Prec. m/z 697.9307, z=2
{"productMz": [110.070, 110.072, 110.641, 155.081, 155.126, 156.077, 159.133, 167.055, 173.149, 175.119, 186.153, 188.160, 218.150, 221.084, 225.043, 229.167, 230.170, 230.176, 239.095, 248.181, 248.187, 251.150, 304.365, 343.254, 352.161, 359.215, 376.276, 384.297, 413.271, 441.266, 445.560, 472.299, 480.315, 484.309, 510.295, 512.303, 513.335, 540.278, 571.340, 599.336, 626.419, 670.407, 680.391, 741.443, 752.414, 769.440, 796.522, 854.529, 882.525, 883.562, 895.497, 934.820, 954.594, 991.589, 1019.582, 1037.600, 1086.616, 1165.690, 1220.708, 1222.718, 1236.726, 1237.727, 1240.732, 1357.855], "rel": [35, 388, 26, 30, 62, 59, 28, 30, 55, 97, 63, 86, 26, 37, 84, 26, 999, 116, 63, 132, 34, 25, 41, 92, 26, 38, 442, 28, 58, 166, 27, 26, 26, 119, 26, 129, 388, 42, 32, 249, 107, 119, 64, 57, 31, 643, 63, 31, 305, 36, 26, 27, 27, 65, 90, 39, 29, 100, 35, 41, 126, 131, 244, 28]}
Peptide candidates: {"(+229.16)-PNASVALHK(+229.16)": "99%"}
Modified residues: a TMT 6/10/11-plex tag on the N-terminus and a TMT 6/10/11-plex tag on K9; Molecular formula: C57[13C]8H109N15[15N]2O16; Theoretical neutral mass: 1393.8447 Da; Bonds covered: 6 of 8; Protein match: 26S proteasome regulatory subunit 6B (PSMC4, P43686); Residues: 126-134; Taxon: Homo sapiens; Measured neutral mass: 1393.847 Da; Order not fixed by the main ion series: P1-N2, V5-A6
Annotated peaks:
mz,ion
230.17,cleaved tag
769.44,b6
376.28,y1
110.07,immonium H
513.34,y2
882.53,b7
599.34,b4
441.27,b2
512.30,b3
484.31,a3
626.42,y3
1019.58,b8
991.59,a8
680.39,b5-18
796.52,y5
413.27,a2
741.44,a6
883.56,y6
571.34,a4
854.53,a7
752.41,b6-17
954.59,y7
510.30,b8^2
251.15,int. LH

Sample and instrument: Sample species: Homo sapiens. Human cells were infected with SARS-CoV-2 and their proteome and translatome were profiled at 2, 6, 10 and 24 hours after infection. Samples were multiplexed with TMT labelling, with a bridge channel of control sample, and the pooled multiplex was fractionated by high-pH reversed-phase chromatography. Sample details: run type: fraction series; material: cells; fraction: 8. Digest: trypsin. Recorded with HCD fragmentation (instrument: Q Exactive HF).